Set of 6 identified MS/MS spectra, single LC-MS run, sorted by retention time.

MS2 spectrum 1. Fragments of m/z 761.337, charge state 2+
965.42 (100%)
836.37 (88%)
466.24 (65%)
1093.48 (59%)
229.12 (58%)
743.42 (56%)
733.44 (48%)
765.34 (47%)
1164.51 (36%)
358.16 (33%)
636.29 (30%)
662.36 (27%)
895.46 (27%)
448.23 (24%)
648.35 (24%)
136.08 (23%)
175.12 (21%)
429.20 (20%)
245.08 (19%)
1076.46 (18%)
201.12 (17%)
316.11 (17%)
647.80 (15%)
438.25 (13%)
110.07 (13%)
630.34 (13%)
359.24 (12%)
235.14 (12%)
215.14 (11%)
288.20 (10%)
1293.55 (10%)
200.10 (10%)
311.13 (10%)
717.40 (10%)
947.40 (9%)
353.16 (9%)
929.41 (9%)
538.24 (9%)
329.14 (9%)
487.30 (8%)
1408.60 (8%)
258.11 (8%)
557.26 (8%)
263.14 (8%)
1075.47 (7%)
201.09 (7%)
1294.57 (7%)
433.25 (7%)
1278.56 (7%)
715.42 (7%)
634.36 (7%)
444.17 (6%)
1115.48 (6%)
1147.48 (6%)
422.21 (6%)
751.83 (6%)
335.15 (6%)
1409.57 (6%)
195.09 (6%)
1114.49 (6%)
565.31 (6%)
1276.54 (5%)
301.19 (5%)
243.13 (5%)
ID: LDEAQEAEC(+45.99)QALR, probability 99%
Backbone bonds with an ion: 11 of 12
Fragment assignments: 175.12 [y1]; 200.10 [int AQ]; 201.09 [int EA]; 201.12 [a2]; 229.12 [b2]; 245.08 [int DE]; 258.11 [int QE]; 288.20 [y2]; 311.13 [int EAQ-H2O]; 316.11 [int DEA]; 329.14 [int EAQ]; 358.16 [b3]; 359.24 [y3]; 429.20 [b4]; 444.17 [int DEAQ]; 487.30 [y4]; 538.24 [y9-H2O^2]; 557.26 [b5]; 636.29 [y5]; 765.34 [y6]; 836.37 [y7]; 947.40 [y8-H2O]; 965.42 [y8]; 1075.47 [y9-H2O]; 1076.46 [y9-NH3]; 1093.48 [y9]; 1147.48 [y10-NH3]; 1164.51 [y10]; 1276.54 [y11-NH3]; 1293.55 [y11]

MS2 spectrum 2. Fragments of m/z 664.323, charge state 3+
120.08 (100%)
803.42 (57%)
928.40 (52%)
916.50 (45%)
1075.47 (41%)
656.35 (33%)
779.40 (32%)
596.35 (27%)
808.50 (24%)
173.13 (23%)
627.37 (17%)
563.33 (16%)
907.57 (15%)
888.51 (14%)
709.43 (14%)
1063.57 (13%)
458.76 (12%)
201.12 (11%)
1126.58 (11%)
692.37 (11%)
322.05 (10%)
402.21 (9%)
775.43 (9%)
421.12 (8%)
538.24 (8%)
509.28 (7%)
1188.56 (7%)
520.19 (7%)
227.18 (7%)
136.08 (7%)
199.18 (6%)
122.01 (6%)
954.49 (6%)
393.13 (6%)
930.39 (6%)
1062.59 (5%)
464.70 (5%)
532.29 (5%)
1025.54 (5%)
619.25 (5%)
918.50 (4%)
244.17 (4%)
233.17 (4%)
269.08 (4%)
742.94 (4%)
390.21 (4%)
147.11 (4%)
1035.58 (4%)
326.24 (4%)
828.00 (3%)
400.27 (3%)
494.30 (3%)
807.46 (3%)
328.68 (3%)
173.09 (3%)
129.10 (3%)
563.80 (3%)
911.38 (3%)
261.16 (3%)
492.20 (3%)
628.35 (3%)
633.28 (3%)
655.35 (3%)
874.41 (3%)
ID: RPPSAFFLFC(+45.99)SEYRPK, probability 90%
Backbone bonds with an ion: 11 of 15
Fragment assignments: 120.08 [imm F]; 129.10 [y1-H2O]; 136.08 [imm Y]; 147.11 [y1]; 233.17 [int FL-CO]; 244.17 [y2]; 261.16 [int FL]; 328.68 [b6^2]; 390.21 [y6^2]; 400.27 [y3]; 402.21 [b7^2]; 458.76 [b8^2]; 464.70 [y7^2]; 509.28 [b5]; 532.29 [b9^2]; 538.24 [y8^2]; 563.33 [y4]; 628.35 [a6]; 656.35 [b6]; 692.37 [y5]; 775.43 [a7]; 779.40 [y6]; 803.42 [b7]; 874.41 [b14^2]; 888.51 [a8]; 911.38 [y7-NH3]; 916.50 [b8]; 928.40 [y7]; 1035.58 [a9]; 1063.57 [b9]; 1075.47 [y8]; 1188.56 [y9]
Probably co-isolated: TVTAM(+15.99)DVVYALK, charge 2, m/z 663.86; its peaks: 201.12 [b2]; 494.30 [y4]; 807.46 [y7]; 954.49 [y8]; 1025.54 [y9]; 1126.58 [y10]

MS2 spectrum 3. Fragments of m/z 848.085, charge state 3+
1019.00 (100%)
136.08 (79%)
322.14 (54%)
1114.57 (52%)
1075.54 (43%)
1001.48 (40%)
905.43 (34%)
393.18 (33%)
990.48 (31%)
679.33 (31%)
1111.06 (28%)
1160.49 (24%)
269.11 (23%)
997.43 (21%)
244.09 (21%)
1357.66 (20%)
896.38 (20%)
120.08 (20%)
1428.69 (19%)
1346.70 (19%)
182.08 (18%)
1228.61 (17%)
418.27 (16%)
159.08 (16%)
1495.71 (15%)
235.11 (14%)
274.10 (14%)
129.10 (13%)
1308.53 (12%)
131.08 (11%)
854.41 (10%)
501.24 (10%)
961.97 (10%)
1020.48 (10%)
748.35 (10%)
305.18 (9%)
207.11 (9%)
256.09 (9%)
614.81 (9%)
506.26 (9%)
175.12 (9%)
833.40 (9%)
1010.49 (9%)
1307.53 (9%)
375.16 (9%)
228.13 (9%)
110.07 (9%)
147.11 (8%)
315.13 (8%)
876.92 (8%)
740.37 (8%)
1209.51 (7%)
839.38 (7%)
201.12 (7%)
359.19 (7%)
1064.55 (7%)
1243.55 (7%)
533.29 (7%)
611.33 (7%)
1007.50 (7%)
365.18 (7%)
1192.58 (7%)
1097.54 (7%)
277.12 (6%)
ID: SAYALGGLGSGIC(+45.99)PNKETLMDLGTK, probability 99%
Backbone bonds with an ion: 16 of 24
Fragment assignments: 129.10 [y1-H2O]; 131.08 [a2]; 136.08 [imm Y]; 147.11 [y1]; 159.08 [b2]; 201.12 [y4-NH3^2]; 207.11 [int AY-CO]; 228.13 [int LGG]; 235.11 [int AY]; 305.18 [y3]; 322.14 [b3]; 359.19 [int KET]; 365.18 [a4]; 375.16 [b4-H2O]; 393.18 [b4]; 418.27 [y4]; 506.26 [b5]; 533.29 [y5]; 748.35 [y13^2]; 833.40 [y15^2]; 876.92 [y16^2]; 905.43 [y17^2]; 961.97 [y18^2]; 990.48 [y19^2]; 1007.50 [y9]; 1010.49 [y20-NH3^2]; 1019.00 [y20^2]; 1075.54 [y21^2]; 1111.06 [y22^2]; 1192.58 [y23^2]; 1346.70 [y12]; 1495.71 [y13]
Probably co-isolated: GTDIM(+15.99)YTGTLDC(+45.99)WR, charge 2, m/z 847.36; its peaks: 175.12 [y1]; 274.10 [b3]; 896.38 [y7]; 997.43 [y8]; 1160.49 [y9]; 1307.53 [y10]

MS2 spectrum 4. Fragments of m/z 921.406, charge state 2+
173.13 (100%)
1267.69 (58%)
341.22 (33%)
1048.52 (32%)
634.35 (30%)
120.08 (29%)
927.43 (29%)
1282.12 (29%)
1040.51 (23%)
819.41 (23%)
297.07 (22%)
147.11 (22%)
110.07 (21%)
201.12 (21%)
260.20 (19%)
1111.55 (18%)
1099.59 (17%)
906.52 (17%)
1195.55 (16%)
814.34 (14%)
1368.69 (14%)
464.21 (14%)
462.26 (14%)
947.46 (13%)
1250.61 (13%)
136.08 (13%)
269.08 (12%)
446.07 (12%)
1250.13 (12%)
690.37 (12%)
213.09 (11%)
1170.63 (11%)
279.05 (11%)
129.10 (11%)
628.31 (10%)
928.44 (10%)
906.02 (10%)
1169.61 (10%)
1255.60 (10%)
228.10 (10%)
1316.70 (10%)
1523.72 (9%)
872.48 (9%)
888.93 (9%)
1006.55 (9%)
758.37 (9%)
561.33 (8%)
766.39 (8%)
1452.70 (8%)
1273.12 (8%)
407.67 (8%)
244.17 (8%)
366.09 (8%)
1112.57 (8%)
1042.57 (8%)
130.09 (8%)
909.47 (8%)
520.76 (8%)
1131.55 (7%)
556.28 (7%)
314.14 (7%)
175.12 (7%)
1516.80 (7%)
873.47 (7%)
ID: FC(+45.99)C(+45.99)EPAGGLTSLTEPPK, probability 99%
Backbone bonds with an ion: 10 of 16
Fragment assignments: 120.08 [imm F]; 129.10 [y1-H2O]; 130.09 [y1-NH3]; 147.11 [y1]; 244.17 [y2]; 269.08 [a2]; 297.07 [b2]; 341.22 [y3]; 446.07 [b3]; 634.35 [y13^2]; 690.37 [y14-NH3^2]; 872.48 [y8]; 1042.57 [y10]; 1099.59 [y11]; 1170.63 [y12]; 1267.69 [y13]

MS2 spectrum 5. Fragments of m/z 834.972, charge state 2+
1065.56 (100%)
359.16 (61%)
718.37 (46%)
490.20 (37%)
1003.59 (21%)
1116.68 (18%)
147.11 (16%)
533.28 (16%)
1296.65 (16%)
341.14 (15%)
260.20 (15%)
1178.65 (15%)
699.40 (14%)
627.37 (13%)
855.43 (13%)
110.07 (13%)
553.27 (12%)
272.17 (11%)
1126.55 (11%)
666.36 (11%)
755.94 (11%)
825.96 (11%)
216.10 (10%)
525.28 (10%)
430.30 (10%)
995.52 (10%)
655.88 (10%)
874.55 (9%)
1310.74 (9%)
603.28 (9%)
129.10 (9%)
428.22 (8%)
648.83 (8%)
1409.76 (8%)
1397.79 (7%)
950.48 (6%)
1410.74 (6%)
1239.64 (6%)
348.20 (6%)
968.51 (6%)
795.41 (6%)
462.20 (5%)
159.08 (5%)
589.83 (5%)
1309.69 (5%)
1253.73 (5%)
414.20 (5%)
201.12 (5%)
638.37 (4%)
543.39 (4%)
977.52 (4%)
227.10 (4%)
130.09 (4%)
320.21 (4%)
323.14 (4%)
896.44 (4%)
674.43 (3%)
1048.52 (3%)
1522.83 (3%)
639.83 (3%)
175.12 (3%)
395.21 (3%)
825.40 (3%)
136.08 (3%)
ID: SALSGHLETVMLGLLK, probability 99%
Backbone bonds with an ion: 14 of 15
Fragment assignments: 110.07 [imm H]; 129.10 [y1-H2O]; 130.09 [y1-NH3]; 147.11 [y1]; 159.08 [b2]; 201.12 [int LS]; 260.20 [y2]; 395.21 [int LSGH]; 430.30 [y4]; 525.28 [a6]; 543.39 [y5]; 553.27 [b6]; 627.37 [y11^2]; 639.83 [b13-H2O^2]; 648.83 [b13^2]; 655.88 [y12^2]; 666.36 [b7]; 674.43 [y6]; 699.40 [y13^2]; 755.94 [y14^2]; 795.41 [b8]; 825.96 [precursor-H2O^2]; 874.55 [y8]; 896.44 [b9]; 977.52 [b10-H2O]; 995.52 [b10]; 1003.59 [y9]; 1116.68 [y10]; 1126.55 [b11]; 1239.64 [b12]; 1253.73 [y11]; 1296.65 [b13]; 1310.74 [y12]; 1397.79 [y13]; 1409.76 [b14]; 1522.83 [b15]

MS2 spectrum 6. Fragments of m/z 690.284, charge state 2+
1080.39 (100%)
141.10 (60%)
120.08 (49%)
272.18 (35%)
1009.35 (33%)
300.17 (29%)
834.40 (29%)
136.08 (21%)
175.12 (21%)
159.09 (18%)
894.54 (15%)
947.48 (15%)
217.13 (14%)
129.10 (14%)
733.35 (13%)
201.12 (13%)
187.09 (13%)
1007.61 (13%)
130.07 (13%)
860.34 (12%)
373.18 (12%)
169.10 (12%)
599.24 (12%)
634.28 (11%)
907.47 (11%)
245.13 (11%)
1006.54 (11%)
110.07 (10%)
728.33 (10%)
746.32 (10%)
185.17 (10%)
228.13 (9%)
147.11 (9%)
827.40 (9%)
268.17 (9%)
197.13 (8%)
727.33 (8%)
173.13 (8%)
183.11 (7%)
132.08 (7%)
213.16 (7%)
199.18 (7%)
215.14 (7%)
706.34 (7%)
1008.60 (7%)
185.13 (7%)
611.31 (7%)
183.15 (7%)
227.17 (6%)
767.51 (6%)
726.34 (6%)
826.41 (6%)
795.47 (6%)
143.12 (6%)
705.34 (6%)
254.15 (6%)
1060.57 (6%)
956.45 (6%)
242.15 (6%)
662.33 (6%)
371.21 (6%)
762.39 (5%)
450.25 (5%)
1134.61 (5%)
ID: LWAC(+45.99)NFC(+45.99)FQR, probability 99%
Backbone bonds with an ion: 6 of 9
Fragment assignments: 120.08 [imm F]; 159.09 [imm W]; 175.12 [y1]; 272.18 [a2]; 300.17 [b2]; 371.21 [b3]; 450.25 [y3]; 599.24 [y4]; 860.34 [y6]; 1009.35 [y7]; 1080.39 [y8]

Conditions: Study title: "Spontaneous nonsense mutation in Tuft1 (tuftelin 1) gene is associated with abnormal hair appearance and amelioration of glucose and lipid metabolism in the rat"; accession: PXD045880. Sample: Rattus norvegicus. Liver powder solubilised in 1% SDS, reduced with TCEP, alkylated with MMTS, SP4 cleanup, Lys-C/trypsin digestion, C18 desalting; 50 cm C18 nanoLC, 120 min gradient, Orbitrap Exploris 480 DDA with FAIMS (-40/-60 V). Conditions of this sample: strain: BXH6 recombinant inbred; material: liver; genotype: wild type. Protein cleavage by trypsin. Peptides were fragmented with HCD and the spectra were recorded on Orbitrap Exploris 480.